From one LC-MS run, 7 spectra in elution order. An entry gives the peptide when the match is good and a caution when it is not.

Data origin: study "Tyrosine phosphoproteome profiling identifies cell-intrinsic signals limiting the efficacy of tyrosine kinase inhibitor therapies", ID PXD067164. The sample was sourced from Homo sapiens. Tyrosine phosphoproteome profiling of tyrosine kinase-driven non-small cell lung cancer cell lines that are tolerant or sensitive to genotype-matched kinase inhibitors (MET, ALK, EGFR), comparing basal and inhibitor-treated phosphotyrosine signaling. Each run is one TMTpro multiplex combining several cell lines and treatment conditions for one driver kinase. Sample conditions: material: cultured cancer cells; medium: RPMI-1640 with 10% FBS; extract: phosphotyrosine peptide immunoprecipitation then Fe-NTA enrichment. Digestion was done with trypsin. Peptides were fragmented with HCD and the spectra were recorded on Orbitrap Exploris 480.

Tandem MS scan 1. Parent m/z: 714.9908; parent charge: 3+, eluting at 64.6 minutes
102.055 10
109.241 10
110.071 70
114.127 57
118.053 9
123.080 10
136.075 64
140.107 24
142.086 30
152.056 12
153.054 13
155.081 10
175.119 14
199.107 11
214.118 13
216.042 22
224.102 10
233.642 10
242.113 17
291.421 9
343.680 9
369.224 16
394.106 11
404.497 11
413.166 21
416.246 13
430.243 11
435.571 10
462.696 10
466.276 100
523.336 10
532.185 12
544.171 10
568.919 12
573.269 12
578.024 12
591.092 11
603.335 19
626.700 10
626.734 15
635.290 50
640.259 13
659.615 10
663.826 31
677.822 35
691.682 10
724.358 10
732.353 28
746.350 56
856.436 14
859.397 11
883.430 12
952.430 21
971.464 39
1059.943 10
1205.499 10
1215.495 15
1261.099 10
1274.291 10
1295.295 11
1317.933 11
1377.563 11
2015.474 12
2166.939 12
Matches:
#1 (tmtpro)-STAYEDYY(ph)YHPPPR, 45%
#2 (tmtpro)-STAYEDY(ph)YYHPPPR, 40%
#3 (tmtpro)-STAYEDYYY(ph)HPPPR, 10%
The fragments leave the site open.
Protein match: Heterogeneous nuclear ribonucleoprotein R (HNRNPR, O43390)
Position in protein: 428-441
Species: Homo sapiens
Ion assignments (top candidate): y(4) = 466.28; imm H = 110.07; imm Y = 136.08; b(6) = 971.46; imm Y(ph) = 216.04; y(5) = 603.34; y(3) = 369.22; y(1) = 175.12; b(5) = 856.44; b(8) = 1377.56; imm E = 102.06; y(4) 2+ = 233.64

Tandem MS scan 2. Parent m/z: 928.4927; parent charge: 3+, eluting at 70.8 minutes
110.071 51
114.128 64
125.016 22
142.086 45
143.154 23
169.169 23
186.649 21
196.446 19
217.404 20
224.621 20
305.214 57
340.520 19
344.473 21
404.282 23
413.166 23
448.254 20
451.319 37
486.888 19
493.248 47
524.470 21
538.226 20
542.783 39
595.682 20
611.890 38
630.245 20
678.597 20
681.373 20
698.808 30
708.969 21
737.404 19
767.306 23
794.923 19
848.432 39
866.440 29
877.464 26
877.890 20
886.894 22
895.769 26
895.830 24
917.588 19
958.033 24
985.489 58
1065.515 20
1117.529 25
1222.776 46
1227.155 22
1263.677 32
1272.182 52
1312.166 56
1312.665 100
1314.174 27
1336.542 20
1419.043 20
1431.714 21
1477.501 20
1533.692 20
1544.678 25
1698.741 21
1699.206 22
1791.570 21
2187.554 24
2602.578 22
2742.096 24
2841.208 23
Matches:
#1 (tmtpro)-VGEEEHVY(ph)SFPNK(tmtpro)QK(tmtpro), 98%
Protein match: Paxillin (PXN, P49023)
Position in protein: 111-125
Species: Homo sapiens
Ion assignments: b(6) = 985.49; intact tag = 305.21; imm H = 110.07; b(6) 2+ = 493.25; y(5) = 1222.78; b(5) = 848.43; b(7) 2+ = 542.78; y(5) 2+ = 611.89; y(1) = 451.32; b(9)-H2O 2+ = 698.81; p-H3PO4 3+ = 895.83; b(1) = 404.28; b(12) 2+ = 886.89; b(12)-H2O 2+ = 877.89

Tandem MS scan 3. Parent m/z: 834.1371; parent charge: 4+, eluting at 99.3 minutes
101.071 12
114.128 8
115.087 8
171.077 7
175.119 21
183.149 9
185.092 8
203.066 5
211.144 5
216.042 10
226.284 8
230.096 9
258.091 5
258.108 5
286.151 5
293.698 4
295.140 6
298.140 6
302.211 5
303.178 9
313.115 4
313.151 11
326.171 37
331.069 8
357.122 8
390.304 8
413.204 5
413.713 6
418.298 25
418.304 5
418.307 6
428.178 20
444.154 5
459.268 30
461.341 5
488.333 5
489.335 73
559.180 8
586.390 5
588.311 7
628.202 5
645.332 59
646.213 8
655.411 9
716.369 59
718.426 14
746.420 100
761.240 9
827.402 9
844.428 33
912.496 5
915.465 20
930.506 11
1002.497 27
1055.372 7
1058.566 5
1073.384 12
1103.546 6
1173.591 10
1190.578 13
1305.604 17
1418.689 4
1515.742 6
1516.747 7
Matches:
#1 (tmtpro)-IAPC(cam)PSQDS(ph)LYSDPLDSTSAQAGEGVQR, 40%
#2 (tmtpro)-IAPC(cam)PSQDSLY(ph)SDPLDSTSAQAGEGVQR, 35%
#3 (tmtpro)-IAPC(cam)PSQDSLYS(ph)DPLDSTSAQAGEGVQR, 20%
The fragments leave the site open.
Protein match: Docking protein 1 (DOK1, Q99704)
Position in protein: 305-332
Species: Homo sapiens
Ion assignments (top candidate): b(4) = 746.42; b(2) = 489.34; y(7) = 716.37; y(6) = 645.33; int(DPL) = 326.17; y(8) = 844.43; y(4) = 459.27; y(10) = 1002.50; b(1) = 418.30; y(1) = 175.12; int(PSQD) = 428.18; y(9) = 915.47; y(13) = 1305.60; a(4) = 718.43; y(12) = 1190.58; imm Q = 101.07; int(PSQ) = 313.15; b(6) = 930.51; b(8) = 1173.59; int(PL-CO) = 183.15; y(2) = 303.18; int(PC(cam)-CO) = 230.10; y(8)-NH3 = 827.40; int(PS) = 185.09; int(DS(ph)LY) = 559.18; a(1) = 390.30; y(5) = 588.31; y(15) isotope = 1516.75; y(11) = 1103.55; y(15) = 1515.74; y(8)-H2O 2+ = 413.71; int(PSQ-H2O) = 295.14; int(SD) = 203.07; y(2)-NH3 = 286.15; b(3) = 586.39; a(2) = 461.34; int(SDPL) = 413.20; b(6)-H2O = 912.50; int(PL) = 211.14; int(S(ph)LY) = 444.15; b(7) = 1058.57; int(AGE) = 258.11; int(PC(cam)) = 258.09; y(14) = 1418.69

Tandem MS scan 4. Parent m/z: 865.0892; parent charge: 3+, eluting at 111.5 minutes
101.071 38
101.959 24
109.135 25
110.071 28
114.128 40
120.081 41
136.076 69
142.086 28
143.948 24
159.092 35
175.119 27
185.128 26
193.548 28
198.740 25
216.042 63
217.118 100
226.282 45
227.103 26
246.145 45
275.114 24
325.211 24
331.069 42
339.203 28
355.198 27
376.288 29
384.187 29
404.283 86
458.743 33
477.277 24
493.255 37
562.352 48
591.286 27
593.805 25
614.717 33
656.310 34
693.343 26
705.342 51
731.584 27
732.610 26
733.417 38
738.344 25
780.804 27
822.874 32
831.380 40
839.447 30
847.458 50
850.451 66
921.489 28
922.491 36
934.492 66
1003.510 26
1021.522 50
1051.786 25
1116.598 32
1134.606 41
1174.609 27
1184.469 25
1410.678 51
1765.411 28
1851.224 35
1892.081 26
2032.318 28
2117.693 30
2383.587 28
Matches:
#1 (tmtpro)-VSAGNGGSSLSY(ph)TNPAVAATSANL, 85%
Protein match: Mucin-1 (MUC1, P15941)
Position in protein: 1232-1255
Species: Homo sapiens
Ion assignments: b(1) = 404.28; imm Y = 136.08; b(8) = 934.49; imm Y(ph) = 216.04; b(9) = 1021.52; b(7) = 847.46; b(3) = 562.35; y(2) = 246.15; b(10) = 1134.61; b(5) = 733.42; b(10)-H2O = 1116.60; a(1) = 376.29; int(TNPA) = 384.19; int(PAVA) = 339.20; b(9)-H2O = 1003.51

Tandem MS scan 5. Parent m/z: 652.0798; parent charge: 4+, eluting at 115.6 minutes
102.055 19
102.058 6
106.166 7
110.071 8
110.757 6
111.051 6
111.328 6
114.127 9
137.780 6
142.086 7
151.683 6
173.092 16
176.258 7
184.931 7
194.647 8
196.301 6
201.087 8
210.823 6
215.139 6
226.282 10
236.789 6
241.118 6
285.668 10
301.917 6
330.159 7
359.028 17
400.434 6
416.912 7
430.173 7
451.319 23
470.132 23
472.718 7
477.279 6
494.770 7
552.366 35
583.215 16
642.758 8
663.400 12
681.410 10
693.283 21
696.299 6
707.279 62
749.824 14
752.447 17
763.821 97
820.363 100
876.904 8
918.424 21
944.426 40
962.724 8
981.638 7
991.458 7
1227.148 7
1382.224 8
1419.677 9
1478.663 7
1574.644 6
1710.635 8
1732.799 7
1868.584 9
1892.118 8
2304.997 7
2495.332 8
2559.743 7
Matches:
#1 (tmtpro)-EEDEHPY(ph)ELLLTAETK(tmtpro), 99%
Protein match: Ankyrin repeat and SAM domain-containing protein 1A (ANKS1A, Q92625)
Position in protein: 449-464
Species: Homo sapiens
Ion assignments: b(10) 2+ = 820.36; b(9) 2+ = 763.82; b(8) 2+ = 707.28; b(5) = 944.43; y(2) = 552.37; y(1) = 451.32; int(PY(ph)E) = 470.13; b(12)-H2O 2+ = 918.42; imm E = 102.06; y(4) = 752.45; int(PY(ph)EL) = 583.22; int(TA) = 173.09; y(3)-H2O = 663.40; y(3) = 681.41; b(7) 2+ = 642.76; b(11) 2+ = 876.90; int(AE) = 201.09; imm H = 110.07; b(5) 2+ = 472.72; int(LT) = 215.14; int(PY(ph)ELL) = 696.30

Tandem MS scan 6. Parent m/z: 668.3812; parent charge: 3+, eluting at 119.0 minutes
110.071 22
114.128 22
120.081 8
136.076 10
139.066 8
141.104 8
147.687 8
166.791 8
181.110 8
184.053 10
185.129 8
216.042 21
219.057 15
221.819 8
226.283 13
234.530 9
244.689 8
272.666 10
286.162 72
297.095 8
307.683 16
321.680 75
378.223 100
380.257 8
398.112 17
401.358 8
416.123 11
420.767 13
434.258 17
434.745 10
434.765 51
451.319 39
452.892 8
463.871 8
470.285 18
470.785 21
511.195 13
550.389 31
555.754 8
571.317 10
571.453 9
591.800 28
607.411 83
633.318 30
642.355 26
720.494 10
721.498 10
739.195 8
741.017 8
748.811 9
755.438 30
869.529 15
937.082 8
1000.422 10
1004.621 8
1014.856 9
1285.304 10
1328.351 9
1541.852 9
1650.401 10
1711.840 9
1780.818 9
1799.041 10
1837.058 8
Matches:
#1 (tmtpro)-EHALLAY(ph)TLGVK(tmtpro), 99%
Ion assignments: b(4) 2+ = 378.22; y(3) = 607.41; b(3) 2+ = 321.68; b(2) 2+ = 286.16; b(5) 2+ = 434.77; y(1) = 451.32; y(2) = 550.39; b(4) = 755.44; b(8)-H2O 2+ = 633.32; b(7) 2+ = 591.80; b(3) = 642.36; imm H = 110.07; b(6) 2+ isotope = 470.79; imm Y(ph) = 216.04; b(6) 2+ = 470.29; b(1) = 434.26; int(AY(ph)T-H2O) = 398.11; int(AY(ph)T) = 416.12; b(2) = 571.32; imm Y = 136.08; y(4) = 720.49; int(AL) = 185.13

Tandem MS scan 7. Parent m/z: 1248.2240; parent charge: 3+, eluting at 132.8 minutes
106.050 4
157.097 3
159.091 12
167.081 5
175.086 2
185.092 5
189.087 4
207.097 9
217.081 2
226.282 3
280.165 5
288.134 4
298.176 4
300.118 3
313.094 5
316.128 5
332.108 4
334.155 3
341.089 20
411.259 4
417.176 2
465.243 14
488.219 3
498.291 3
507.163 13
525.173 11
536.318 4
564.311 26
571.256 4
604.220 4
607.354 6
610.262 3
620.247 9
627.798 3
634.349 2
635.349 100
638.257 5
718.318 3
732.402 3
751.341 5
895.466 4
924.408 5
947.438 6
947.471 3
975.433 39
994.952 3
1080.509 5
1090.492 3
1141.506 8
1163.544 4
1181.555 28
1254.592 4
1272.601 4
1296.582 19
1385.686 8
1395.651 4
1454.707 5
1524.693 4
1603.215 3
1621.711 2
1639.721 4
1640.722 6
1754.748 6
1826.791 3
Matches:
#1 (tmtpro)-C(cam)VAPY(ph)PSLLSSEDNADDEVDTRPASFWETS, 99%
Protein match: Hepatocyte growth factor receptor (MET, P08581)
Position in protein: 1361-1390
Species: Homo sapiens
Ion assignments: b(3) = 635.35; b(5) = 975.43; y(10) = 1181.56; b(2) = 564.31; int(PY(ph)) = 341.09; y(11) = 1296.58; b(1) = 465.24; imm W = 159.09; int(PY(ph)PS) = 525.17; y(2) = 207.10; b(9) = 1385.69; b(7)-H2O = 1141.51; y(14) isotope = 1640.72; a(5) = 947.44; a(3) = 607.35; y(15) = 1754.75; int(PS-H2O) = 167.08; y(8) = 924.41; int(PY(ph)PSLL) = 751.34; int(PS) = 185.09; int(PSL-H2O) = 280.17; int(PY(ph)PSL) = 638.26; int(PY(ph)-CO) = 313.09; y(9) = 1080.51; b(10)-H2O = 1454.71; int(WE) = 316.13; b(8)-H2O = 1254.59; y(2)-H2O = 189.09; y(12) = 1395.65; int(PSL) = 298.18; y(14) = 1639.72; a(2) = 536.32; y(13) = 1524.69; y(1) = 106.05; int(PSLL) = 411.26; b(8) = 1272.60; int(SED) = 332.11; int(WE-CO) = 288.13; y(10)-H2O = 1163.54; int(PSLLS) = 498.29; int(FW) = 334.16; int(PS-CO) = 157.10; int(PASFWE) = 718.32; b(4) = 732.40; int(SE) = 217.08; y(14)-H2O = 1621.71; int(WET) = 417.18